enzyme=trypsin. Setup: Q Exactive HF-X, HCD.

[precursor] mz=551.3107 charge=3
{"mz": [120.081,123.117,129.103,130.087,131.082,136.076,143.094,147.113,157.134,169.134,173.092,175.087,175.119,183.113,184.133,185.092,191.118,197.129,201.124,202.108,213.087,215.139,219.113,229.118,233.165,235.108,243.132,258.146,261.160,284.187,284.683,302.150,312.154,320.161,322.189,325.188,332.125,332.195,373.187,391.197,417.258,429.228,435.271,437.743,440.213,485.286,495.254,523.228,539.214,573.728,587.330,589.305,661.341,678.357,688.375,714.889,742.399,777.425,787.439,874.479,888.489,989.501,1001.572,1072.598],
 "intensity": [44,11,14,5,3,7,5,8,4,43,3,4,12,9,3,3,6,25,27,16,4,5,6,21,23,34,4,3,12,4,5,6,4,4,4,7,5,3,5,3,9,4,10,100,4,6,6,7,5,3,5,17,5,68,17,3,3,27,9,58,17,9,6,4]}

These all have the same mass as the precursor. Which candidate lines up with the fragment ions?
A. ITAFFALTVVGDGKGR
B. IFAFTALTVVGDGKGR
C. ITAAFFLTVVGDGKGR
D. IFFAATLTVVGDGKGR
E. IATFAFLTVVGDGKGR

Answer: B (IFAFTALTVVGDGKGR). Matches (b and y ions) = 9 for A, 11 for B, 8 for C, 9 for D and 7 for E.

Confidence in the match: 99%
Peak identities:
120.08 → imm(F)
175.12 → y1
233.17 → a2
261.16 → b2
302.15 → internal AFT-H2O
320.16 → internal AFT
332.20 → b3
391.20 → internal AFTA
417.26 → y4
587.33 → y12²⁺
589.31 → y6
688.38 → y7
787.44 → y8
888.49 → y9
1001.57 → y10
1072.60 → y11
Another precursor seems to contribute: IDPVQDLFR, 2+, precursor 551.80. Ions: b2 229.12, y2 322.19, y3 435.27, y5 678.36, y6 777.43, y7 874.48, y8 989.50